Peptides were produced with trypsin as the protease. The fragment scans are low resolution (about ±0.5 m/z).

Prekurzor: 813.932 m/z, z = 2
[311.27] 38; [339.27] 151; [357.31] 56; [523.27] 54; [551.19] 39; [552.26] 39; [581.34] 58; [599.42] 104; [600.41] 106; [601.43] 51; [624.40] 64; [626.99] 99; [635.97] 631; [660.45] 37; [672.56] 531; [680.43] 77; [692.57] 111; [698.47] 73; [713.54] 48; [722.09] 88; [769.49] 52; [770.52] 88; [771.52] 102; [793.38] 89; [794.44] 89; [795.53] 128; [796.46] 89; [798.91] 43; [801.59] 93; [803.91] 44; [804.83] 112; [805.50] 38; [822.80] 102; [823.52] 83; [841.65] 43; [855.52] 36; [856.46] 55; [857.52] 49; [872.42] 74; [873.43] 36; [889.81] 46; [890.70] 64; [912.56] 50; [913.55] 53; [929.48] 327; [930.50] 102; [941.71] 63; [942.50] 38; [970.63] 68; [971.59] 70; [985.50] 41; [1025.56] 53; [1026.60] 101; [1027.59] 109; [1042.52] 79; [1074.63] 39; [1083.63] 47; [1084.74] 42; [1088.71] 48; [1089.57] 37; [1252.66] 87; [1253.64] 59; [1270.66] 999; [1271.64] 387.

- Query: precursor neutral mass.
  The m/z less the proton mass (1.00728), all multiplied by 2, is 1625.849 Da.

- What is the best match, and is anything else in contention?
  GVSIPMLGTFTFTQK
Confidence in the match: 0.99

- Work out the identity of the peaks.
  b4-H2O = 339.27, b4 = 357.31, y4 = 523.27, y5 = 624.40, y11-H2O(2+) = 626.99, y11(2+) = 635.97, b7-H2O = 680.43, y12(2+) = 692.57, b7 = 698.47, y6 = 771.52, precursor-H2O(2+) = 804.83, y7-NH3 = 855.52, b9 = 856.46, y7 = 872.42, y7 iso1 = 873.43, y8-NH3 = 912.56, y8 = 929.48, y8 iso1 = 930.50, b10-H2O = 985.50, y9-NH3 = 1025.56, y9 = 1042.52, y11-H2O = 1252.66, y11 = 1270.66, y11 iso1 = 1271.64

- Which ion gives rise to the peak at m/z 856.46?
  The identity of the m/z 856.46 peak is b9: the first 9 residues (GVSIPMLGT), charge 1+.

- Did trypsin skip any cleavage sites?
  No site was missed.

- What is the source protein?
  Coiled-coil domain-containing protein 81 (A0A8W8J2Y9), residues 49 to 63 (shared; other genes: 3).

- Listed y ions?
  y4, y5, y6, y7, y8, y9, y11 and y12.